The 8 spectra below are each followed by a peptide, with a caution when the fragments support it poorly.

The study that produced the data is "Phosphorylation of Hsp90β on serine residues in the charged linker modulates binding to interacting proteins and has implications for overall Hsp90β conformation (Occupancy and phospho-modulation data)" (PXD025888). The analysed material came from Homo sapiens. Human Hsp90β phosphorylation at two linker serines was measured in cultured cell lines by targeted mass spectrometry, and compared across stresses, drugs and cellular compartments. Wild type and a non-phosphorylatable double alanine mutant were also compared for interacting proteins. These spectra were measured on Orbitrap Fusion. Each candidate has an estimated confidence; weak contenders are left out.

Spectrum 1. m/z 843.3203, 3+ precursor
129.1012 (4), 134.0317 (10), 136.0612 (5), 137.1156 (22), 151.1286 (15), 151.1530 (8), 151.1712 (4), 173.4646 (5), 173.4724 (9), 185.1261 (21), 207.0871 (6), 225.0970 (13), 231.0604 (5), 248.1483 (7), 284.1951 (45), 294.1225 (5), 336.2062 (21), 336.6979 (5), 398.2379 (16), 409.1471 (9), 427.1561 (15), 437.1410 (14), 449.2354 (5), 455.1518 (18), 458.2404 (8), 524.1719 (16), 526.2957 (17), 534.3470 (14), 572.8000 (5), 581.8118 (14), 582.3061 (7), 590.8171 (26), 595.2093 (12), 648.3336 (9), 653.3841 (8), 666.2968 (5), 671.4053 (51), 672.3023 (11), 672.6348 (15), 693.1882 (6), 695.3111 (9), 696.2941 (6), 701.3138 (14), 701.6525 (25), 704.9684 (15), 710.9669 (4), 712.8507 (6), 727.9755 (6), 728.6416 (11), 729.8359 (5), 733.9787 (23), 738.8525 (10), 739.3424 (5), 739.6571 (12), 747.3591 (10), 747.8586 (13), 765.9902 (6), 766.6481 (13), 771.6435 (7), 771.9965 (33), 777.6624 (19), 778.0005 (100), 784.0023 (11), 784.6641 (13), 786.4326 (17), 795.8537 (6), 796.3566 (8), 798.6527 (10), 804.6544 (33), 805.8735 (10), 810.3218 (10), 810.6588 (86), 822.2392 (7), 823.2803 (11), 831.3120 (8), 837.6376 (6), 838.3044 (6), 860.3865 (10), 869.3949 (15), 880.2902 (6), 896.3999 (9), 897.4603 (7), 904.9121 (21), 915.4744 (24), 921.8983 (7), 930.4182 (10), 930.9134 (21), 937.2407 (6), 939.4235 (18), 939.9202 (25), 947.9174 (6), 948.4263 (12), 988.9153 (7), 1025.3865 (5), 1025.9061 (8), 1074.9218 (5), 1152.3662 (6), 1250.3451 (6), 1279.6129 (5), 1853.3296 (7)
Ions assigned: 185.1261 = y1, 284.1951 = y2, 398.2379 = y3, 534.3470 = y4, 671.4053 = y5, 336.2062 = y5++, 786.4326 = y6, 915.4744 = y7, 458.2404 = y7++, 526.2957 = y8++, 590.8171 = y9++, 648.3336 = y10++, 712.8507 = y11++, 796.3566 = y12++, 710.9669 = y17+++, 231.0604 = b2, 693.1882 = b6, 897.4603 = y7-H2O, 449.2354 = y7-H2O++, 581.8118 = y9-H2O++, 582.3061 = y9-NH3++, 747.3591 = y12-H3PO4++, 869.3949 = y14-H3PO4++, 904.9121 = y15-H3PO4++, 948.4263 = y16-H3PO4++, 437.1410 = b4-H3PO4, 524.1719 = b5-H3PO4, 595.2093 = b6-H3PO4, 1250.3451 = b11-H3PO4, 880.2902 = b15-H3PO4++, 810.6588 = precursor-H3PO4+++, 837.6376 = precursor-NH3+++, 207.0871 = int HS-H2O, 225.0970 = int HS, 747.8586 = y12-H3PO4++ isotope
Rank 1: DDS(ph)HSAEDS(ph)EDEK(+8)EDHK(+8)NVR(+10)
Estimated confidence: 70%
Other candidates: DDSHS(ph)AEDS(ph)EDEK(+8)EDHK(+8)NVR(+10) (30%)
Too few site-determining ions to place the modification firmly.

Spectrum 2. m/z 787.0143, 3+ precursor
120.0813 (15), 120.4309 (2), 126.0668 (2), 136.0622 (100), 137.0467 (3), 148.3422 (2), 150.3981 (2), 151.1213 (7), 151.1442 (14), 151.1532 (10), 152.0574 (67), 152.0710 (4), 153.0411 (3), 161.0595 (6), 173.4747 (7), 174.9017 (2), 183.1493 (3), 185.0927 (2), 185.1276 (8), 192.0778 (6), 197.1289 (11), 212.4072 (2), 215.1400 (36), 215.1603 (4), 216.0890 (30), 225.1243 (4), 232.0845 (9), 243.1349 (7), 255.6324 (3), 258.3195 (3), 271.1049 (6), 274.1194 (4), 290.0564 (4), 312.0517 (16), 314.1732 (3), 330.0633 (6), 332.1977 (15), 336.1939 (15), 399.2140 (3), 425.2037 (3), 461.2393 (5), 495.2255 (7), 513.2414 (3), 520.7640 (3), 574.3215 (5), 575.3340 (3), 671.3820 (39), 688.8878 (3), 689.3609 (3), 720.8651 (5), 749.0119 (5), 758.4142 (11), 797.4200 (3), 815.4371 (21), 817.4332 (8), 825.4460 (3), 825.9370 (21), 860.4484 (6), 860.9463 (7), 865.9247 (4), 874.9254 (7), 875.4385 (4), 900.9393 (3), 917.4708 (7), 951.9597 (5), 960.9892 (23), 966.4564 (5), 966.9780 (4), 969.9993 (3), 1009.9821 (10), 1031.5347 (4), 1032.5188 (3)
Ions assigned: 185.1276 = y1, 332.1977 = y2, 461.2393 = y3, 574.3215 = y4, 671.3820 = y5, 336.1939 = y5++, 758.4142 = y6, 815.4371 = y7, 874.9254 = y14++, 243.1349 = b2, 797.4200 = y7-H2O, 399.2140 = y7-H2O++, 1031.5347 = y9-H3PO4, 720.8651 = y12-H3PO4++, 825.9370 = y14-H3PO4++, 865.9247 = y14-H2O++, 966.4564 = y16-H3PO4++, 1009.9821 = y17-H3PO4++, 225.1243 = b2-H2O, 513.2414 = b5-H3PO4, 215.1400 = a2, 120.0813 = immonium F, 575.3340 = y4 isotope, 875.4385 = y14++ isotope
Rank 1: ELSNS(ph)PLR(+10)ENS(ph)FGSPLEFR(+10)
Estimated confidence: 95%

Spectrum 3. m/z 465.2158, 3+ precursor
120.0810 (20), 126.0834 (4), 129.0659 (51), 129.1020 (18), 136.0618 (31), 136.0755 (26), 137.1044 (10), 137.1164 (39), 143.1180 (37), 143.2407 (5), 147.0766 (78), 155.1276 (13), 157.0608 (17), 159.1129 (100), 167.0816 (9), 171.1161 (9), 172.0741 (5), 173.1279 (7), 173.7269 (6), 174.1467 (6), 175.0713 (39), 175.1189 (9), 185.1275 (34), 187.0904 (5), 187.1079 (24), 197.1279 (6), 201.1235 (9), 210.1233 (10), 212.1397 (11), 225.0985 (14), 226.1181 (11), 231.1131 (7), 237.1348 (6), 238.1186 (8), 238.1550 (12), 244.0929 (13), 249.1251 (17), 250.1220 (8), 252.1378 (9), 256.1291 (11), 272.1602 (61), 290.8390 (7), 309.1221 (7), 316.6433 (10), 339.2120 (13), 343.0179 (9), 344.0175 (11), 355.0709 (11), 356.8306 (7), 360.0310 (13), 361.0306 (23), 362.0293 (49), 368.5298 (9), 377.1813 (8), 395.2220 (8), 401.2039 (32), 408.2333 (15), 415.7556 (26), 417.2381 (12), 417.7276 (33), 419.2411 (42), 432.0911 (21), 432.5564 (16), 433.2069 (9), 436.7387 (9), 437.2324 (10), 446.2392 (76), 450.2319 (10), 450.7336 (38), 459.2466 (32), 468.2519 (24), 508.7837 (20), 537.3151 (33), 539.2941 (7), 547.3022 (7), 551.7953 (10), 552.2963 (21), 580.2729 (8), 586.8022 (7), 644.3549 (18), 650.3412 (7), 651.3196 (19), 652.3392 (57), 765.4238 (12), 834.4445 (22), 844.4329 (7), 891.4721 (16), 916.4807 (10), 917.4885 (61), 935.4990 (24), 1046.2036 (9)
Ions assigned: 185.1275 = y1, 272.1602 = y2, 401.2039 = y3, 537.3151 = y4, 652.3392 = y5, 765.4238 = y6, 175.0713 = b2, 834.4445 = y7-H3PO4, 417.7276 = y7-H3PO4++, 935.4990 = y8-H3PO4, 468.2519 = y8-H3PO4++, 157.0608 = b2-H2O, 244.0929 = b3-H2O, 147.0766 = a2, 432.5564 = precursor-H3PO4+++
Rank 1: SSSVTS(ph)IDK(+8)ESR(+10)
Estimated confidence: 98%

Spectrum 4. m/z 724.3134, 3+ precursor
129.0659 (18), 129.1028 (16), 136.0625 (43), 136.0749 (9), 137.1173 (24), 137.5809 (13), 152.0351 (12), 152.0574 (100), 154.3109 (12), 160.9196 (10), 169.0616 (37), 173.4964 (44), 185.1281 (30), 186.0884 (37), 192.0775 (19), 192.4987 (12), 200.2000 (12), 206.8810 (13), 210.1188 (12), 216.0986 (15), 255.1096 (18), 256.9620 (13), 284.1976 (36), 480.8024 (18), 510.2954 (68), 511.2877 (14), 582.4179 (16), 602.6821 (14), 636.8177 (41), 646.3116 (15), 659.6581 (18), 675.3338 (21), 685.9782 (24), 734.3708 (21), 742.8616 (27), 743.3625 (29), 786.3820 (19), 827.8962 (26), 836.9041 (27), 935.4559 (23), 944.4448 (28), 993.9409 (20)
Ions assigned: -
Rank 1: not identified

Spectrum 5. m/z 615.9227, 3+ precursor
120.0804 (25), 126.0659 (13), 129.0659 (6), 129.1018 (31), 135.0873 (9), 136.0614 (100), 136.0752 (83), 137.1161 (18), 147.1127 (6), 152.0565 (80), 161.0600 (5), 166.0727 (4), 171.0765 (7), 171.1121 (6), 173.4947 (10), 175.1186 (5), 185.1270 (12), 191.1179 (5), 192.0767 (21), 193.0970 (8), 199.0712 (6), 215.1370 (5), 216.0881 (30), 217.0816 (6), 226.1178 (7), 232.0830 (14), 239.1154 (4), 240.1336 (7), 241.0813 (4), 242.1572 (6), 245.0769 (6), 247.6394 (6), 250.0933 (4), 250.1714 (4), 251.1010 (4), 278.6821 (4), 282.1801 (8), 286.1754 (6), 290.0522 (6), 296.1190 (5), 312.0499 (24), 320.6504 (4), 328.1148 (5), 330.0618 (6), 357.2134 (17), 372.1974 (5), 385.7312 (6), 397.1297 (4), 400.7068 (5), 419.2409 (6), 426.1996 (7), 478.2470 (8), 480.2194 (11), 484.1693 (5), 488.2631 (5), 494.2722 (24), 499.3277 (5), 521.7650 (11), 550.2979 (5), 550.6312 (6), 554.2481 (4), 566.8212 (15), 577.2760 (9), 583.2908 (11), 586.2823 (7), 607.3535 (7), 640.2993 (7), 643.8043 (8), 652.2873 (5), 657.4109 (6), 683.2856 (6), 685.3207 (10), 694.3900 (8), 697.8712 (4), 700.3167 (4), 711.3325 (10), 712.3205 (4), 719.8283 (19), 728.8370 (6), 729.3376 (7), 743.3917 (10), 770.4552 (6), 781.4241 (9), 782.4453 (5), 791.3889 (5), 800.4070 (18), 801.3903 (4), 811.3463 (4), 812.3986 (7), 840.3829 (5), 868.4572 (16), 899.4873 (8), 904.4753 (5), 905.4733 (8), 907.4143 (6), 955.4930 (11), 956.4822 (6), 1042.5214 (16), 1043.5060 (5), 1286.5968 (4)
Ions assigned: 185.1270 = y1, 286.1754 = y2, 357.2134 = y3, 494.2722 = y4, 247.6394 = y4++, 607.3535 = y5, 694.3900 = y6, 781.4241 = y7, 868.4572 = y8, 955.4930 = y9, 478.2470 = y9++, 1042.5214 = y10, 521.7650 = y10++, 586.2823 = y11++, 1286.5968 = y12, 643.8043 = y12++, 129.0659 = b2, 577.2760 = y11-H2O++, 685.3207 = y13-H3PO4++, 728.8370 = y14-H3PO4++, 136.0752 = immonium Y, 729.3376 = y14-H3PO4++ isotope, 956.4822 = y9 isotope
Rank 1: AGYST(ph)DESSSSSLHATR(+10)
Estimated confidence: 50%
Other candidates: AGYS(ph)TDESSSSSLHATR(+10) (45%)
Too few site-determining ions to place the modification firmly.

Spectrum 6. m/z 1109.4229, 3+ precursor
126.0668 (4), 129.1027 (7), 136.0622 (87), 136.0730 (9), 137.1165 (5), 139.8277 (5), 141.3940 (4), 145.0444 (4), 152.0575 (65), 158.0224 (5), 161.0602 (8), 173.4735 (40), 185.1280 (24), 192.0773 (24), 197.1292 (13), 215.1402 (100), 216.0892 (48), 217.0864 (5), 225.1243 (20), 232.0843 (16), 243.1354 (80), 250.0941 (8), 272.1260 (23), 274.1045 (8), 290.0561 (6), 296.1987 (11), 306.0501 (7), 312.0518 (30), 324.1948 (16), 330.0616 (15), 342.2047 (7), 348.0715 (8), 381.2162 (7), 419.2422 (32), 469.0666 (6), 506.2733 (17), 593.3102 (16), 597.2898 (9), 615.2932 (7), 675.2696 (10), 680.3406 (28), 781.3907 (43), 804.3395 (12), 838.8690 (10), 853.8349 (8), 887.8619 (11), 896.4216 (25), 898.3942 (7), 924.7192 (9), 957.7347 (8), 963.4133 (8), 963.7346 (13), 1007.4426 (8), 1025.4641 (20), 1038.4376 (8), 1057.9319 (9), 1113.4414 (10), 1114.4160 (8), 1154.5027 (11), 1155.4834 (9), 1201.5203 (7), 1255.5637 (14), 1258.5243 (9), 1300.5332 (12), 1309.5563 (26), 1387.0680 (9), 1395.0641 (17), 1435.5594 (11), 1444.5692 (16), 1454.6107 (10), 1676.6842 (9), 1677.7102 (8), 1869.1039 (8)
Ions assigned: 185.1280 = y1, 419.2422 = y3, 506.2733 = y4, 593.3102 = y5, 680.3406 = y6, 781.3907 = y7, 896.4216 = y8, 1025.4641 = y9, 1154.5027 = y10, 1255.5637 = y11, 243.1354 = b2, 342.2047 = b3, 615.2932 = b6, 1454.6107 = b14, 1007.4426 = y9-H2O, 887.8619 = y16-H3PO4++, 225.1243 = b2-H2O, 324.1948 = b3-H2O, 381.2162 = b4-H2O, 597.2898 = b6-H2O, 1677.7102 = b17-H3PO4, 215.1402 = a2, 217.0864 = int DT, 272.1260 = int VGD, 274.1045 = int GDT
Rank 1: ELVGDTGSQEGDHEPS(ph)GS(ph)ETEEDTSSSPHR(+10)
Estimated confidence: 75%
Other candidates: ELVGDTGS(ph)QEGDHEPS(ph)GSETEEDTSSSPHR(+10) (10%); ELVGDTGS(ph)QEGDHEPSGS(ph)ETEEDTSSSPHR(+10) (5%)
Too few site-determining ions to place the modification firmly.

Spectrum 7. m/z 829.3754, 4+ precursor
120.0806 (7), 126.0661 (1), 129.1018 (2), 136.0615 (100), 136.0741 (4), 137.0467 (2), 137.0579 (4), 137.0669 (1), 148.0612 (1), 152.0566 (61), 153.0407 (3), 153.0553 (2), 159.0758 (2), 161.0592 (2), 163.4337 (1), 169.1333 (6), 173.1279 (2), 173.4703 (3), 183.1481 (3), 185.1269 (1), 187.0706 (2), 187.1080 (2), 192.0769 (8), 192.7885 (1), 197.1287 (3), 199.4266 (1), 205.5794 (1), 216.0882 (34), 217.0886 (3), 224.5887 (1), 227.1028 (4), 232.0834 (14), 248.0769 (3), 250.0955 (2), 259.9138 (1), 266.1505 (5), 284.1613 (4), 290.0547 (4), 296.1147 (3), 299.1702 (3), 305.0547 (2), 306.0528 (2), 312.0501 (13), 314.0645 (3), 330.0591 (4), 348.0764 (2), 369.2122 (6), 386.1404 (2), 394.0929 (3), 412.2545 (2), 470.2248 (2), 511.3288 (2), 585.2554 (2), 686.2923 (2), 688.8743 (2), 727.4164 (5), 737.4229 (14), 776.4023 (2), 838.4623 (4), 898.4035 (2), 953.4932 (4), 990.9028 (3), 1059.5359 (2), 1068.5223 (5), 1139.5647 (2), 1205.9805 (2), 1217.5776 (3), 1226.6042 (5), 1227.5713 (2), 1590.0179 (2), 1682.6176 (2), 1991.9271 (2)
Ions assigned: -
Rank 1: none found

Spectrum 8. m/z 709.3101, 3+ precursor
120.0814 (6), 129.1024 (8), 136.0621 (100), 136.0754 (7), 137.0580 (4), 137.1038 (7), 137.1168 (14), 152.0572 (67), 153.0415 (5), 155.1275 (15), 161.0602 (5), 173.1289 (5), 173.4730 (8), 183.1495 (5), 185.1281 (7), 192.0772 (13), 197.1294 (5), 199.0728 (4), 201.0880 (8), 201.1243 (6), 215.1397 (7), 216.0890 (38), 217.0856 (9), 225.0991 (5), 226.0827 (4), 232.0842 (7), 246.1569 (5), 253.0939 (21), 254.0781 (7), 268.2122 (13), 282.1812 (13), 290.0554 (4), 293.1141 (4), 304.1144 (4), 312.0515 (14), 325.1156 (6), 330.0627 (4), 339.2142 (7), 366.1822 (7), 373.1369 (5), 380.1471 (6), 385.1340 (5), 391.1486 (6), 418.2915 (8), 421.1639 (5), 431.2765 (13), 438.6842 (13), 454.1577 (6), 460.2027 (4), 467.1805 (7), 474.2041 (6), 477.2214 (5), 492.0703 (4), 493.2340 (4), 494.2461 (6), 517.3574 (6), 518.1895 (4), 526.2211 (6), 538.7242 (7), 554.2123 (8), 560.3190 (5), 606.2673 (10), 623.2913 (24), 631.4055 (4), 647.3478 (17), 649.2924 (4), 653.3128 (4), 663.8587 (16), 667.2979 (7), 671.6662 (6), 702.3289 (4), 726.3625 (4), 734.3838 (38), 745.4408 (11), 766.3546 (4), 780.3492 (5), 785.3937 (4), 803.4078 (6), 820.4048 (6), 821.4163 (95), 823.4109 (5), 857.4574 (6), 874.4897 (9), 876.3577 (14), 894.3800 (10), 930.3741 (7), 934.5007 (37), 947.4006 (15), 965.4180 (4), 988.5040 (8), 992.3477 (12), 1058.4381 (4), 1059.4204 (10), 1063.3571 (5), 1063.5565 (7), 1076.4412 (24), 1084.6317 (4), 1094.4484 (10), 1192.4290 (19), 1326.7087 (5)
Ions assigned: 155.1275 = y1, 268.2122 = y2, 431.2765 = y3, 560.3190 = y4, 647.3478 = y5, 734.3838 = y6, 821.4163 = y7, 934.5007 = y8, 494.2461 = b4, 623.2913 = b5, 992.3477 = b8, 1192.4290 = b10, 137.1168 = y1-H2O, 803.4078 = y7-H2O, 477.2214 = b4-NH3, 606.2673 = b5-NH3, 1094.4484 = b10-H3PO4, 304.1144 = int SSE, 380.1471 = int SEY, 391.1486 = int SSSE, 467.1805 = int SSEY, 493.2340 = int SEYI, 136.0754 = immonium Y
Rank 1: K(+8)DNQES(ph)SDAELSSSEYIK(+8)
Estimated confidence: 70%
Other candidates: K(+8)DNQESS(ph)DAELSSSEYIK(+8) (30%)
Too few site-determining ions to place the modification firmly.